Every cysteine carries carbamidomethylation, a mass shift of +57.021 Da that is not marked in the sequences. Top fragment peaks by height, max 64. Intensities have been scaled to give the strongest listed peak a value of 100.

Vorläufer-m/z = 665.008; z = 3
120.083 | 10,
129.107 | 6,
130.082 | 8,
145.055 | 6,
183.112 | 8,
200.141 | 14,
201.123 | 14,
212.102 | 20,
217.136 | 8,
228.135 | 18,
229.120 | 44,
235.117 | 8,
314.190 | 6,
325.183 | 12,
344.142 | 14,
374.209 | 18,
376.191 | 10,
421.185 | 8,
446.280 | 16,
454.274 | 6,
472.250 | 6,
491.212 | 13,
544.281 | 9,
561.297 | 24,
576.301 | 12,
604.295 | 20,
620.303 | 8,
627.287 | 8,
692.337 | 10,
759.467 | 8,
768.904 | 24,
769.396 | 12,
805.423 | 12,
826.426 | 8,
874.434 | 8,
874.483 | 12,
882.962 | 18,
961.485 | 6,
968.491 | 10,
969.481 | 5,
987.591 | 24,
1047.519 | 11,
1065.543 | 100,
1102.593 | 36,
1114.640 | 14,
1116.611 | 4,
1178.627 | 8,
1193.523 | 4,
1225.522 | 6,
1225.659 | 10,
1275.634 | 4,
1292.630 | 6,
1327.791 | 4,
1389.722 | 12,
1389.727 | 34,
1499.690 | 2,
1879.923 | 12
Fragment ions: 120.083 = F immonium; 200.141 = int. NL-CO; 201.123 = a2; 212.102 = int. PN; 228.135 = int. NL; 229.120 = b2; 374.209 = int. LPY; 446.280 = y4; 491.212 = int. DLDF; 544.281 = y5-NH3; 561.297 = y5; 576.301 = a5; 604.295 = b5; 692.337 = y6; 768.904 = y13(2+); 805.423 = y7; 826.426 = y14(2+); 874.434 = y15-NH3(2+); 882.962 = y15(2+); 968.491 = y8; 1047.519 = y9-H2O; 1065.543 = y9; 1178.627 = y10; 1275.634 = y11-NH3; 1389.722 = y12; 1879.923 = y16
Peptide: LDLDFPNLPYLMDGKNK, probability 99%
Chemical formula: C91H141N21O27S
Theoretical neutral mass: 1992.0026 Da
Explained intensity: 60%
Bonds covered: 12 of 16
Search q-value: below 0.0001
Protein match: Glutathione S-transferase (GSTM3, A0A4X1TEC6)
Species: Sus scrofa
Neutral mass: 1992.002 Da
Stretches of unproven order: P6-N7, G14-K17

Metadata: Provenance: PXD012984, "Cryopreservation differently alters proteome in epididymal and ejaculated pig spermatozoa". Species: Sus scrofa domesticus. Sample conditions: material: spermatozoa. Digestion: trypsin. The spectra were recorded on TripleTOF 5600.